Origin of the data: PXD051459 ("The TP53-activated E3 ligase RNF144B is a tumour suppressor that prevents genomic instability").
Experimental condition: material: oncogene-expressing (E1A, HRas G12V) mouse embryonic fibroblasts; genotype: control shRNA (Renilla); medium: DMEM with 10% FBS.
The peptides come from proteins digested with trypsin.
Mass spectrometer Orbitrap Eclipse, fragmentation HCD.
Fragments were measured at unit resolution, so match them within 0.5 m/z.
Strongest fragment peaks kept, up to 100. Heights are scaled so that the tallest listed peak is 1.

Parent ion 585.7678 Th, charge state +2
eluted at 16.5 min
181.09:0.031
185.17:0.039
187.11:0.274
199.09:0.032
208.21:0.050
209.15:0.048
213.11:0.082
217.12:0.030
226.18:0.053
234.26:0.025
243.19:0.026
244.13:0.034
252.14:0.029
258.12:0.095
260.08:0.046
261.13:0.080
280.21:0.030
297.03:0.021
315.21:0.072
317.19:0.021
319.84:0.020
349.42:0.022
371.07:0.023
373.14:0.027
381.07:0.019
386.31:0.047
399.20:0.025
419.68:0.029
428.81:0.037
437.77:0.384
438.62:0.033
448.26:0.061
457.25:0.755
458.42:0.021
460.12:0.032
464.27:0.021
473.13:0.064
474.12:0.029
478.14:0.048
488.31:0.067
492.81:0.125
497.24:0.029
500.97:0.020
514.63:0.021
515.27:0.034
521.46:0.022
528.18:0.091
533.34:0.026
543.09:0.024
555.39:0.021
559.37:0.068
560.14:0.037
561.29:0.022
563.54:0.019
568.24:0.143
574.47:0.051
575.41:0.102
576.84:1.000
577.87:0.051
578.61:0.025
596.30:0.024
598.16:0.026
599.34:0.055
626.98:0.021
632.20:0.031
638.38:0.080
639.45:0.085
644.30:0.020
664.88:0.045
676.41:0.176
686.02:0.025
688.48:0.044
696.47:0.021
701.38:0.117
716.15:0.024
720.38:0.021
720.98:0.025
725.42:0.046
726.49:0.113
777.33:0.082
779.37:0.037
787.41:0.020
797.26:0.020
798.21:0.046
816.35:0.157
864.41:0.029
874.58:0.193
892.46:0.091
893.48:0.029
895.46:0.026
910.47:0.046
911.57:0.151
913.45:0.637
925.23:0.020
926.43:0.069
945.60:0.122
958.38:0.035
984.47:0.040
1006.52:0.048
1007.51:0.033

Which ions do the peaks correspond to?
m/z 315.21: y3 +PAK
m/z 386.31: y4 +A
m/z 515.27: y5 +E
m/z 644.30: y6 +E
m/z 701.38: y7 +G
m/z 816.35: y8 +D
m/z 913.45: y9 +P
m/z 457.25: y9++
m/z 984.47: y10 +A
m/z 492.81: y10++
m/z 528.18: y11++ +A
m/z 187.11: b2 +DA
m/z 258.12: b3 +A
m/z 895.46: y9-H2O
m/z 1006.52: b11-H2O
m/z 576.84: parent-H2O++
m/z 1007.51: b11-H2O isotope

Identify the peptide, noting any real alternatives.
DAAPDGEEAPAK - 0.98

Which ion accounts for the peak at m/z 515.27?
At m/z 515.27: y5, corresponding to the last 5 residues (EAPAK), charge 1+.

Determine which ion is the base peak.
Ion: parent-H2O++. m/z: 576.84. Corresponds to the whole peptide after loss of water.

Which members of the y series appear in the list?
y3, y4, y5, y6, y7, y8, y9, y10 and y11.

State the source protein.
Methionine synthase reductase (Mtrr, Q8C1A3), residues 610 to 621.